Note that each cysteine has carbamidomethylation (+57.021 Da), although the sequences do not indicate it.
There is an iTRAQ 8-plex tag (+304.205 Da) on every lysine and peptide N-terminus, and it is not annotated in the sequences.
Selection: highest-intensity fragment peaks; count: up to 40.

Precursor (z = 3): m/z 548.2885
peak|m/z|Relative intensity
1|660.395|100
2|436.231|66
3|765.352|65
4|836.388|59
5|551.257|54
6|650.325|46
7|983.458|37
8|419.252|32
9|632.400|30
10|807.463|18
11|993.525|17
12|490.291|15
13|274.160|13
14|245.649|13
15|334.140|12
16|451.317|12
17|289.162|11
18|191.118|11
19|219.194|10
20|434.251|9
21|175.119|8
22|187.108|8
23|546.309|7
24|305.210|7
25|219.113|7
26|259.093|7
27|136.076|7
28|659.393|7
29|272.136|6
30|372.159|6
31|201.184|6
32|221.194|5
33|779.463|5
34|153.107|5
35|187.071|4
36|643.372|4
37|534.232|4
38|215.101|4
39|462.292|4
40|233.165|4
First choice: NAGLFADVDFGGR
Estimated confidence: near certain
Runners-up: n/a
Modifications: only the fixed ones
Monoisotopic mass: 1641.8418 Da
Share of listed intensity explained: 84%
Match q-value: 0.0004
Protein's organism: Phaeodactylum tricornutum
Precursor neutral mass: 1641.844 Da
Fragment ions: 175.119 (y1), 187.071 (internal AD), 187.108 (internal DV-CO), 191.118 (internal FA-CO), 215.101 (internal DV), 219.113 (internal FA), 272.136 (y3-NH3), 289.162 (y3), 305.210 (whole tag), 334.140 (internal FAD), 419.252 (b1), 436.231 (y4), 490.291 (b2), 534.232 (y5-NH3), 551.257 (y5), 632.400 (a4), 643.372 (b4-NH3), 650.325 (y6), 660.395 (b4), 765.352 (y7), 807.463 (b5), 836.388 (y8), 983.458 (y9), 993.525 (b7)

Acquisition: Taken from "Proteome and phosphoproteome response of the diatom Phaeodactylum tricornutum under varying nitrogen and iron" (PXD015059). The biological source of the sample is Phaeodactylum tricornutum. Cleavage enzyme: trypsin. Recorded on LTQ Orbitrap Velos.